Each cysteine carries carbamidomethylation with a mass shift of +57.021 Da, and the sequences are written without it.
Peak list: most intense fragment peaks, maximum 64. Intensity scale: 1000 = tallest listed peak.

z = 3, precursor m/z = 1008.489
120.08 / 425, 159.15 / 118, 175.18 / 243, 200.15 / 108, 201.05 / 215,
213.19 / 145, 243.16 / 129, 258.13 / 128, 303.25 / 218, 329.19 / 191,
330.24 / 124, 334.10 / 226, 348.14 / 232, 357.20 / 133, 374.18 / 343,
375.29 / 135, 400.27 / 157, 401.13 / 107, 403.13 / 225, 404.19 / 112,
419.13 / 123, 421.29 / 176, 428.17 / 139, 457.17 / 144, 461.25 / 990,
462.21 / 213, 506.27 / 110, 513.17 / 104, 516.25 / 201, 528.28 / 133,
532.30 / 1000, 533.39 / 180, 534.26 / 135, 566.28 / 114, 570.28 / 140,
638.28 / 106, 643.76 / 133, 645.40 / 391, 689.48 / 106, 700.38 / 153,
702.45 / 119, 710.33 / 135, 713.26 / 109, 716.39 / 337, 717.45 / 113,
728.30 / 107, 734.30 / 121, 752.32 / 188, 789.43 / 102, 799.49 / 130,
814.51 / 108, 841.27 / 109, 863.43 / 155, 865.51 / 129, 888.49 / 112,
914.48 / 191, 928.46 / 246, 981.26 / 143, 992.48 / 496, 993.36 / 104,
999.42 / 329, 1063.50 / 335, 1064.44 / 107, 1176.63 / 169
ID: DAFSLW[Dioxidation]LNQNVQAAEQLAEM[Oxidation]AIASAQR
Match confidence: 0.90
PTMs: dioxidation on W6 and oxidation on M20; Theoretical neutral mass: 3022.4454 Da; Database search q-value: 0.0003
Assigned peaks:
175.18  y1 +R
303.25  y2 +Q
374.18  y3 +A
461.25  y4 +S
532.30  y5 +A
645.40  y6 +I
716.39  y7 +A
863.43  y8 +M[Oxidation]
992.48  y9 +E
1063.50  y10 +A
1176.63  y11 +L
334.10  b3 +DAF
421.29  b4 +S
752.32  b6 +LW[Dioxidation]
865.51  b7 +L
981.26  b17++
357.20  y3-NH3
403.13  b4-H2O
516.25  b5-H2O
734.30  b6-H2O
159.15  a2
506.27  a5
120.08  F immonium
462.21  y4 isotope
533.39  y5 isotope
993.36  y9 isotope
1064.44  y10 isotope

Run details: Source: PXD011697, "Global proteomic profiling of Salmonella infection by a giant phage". The sample: organism: Salmonella enterica serovar Typhimurium; material: cells; medium: M9CA medium with glucose. The protease used was trypsin. Instrument of acquisition: Orbitrap Fusion Lumos. MS2 resolution: low (0.5 m/z tolerance).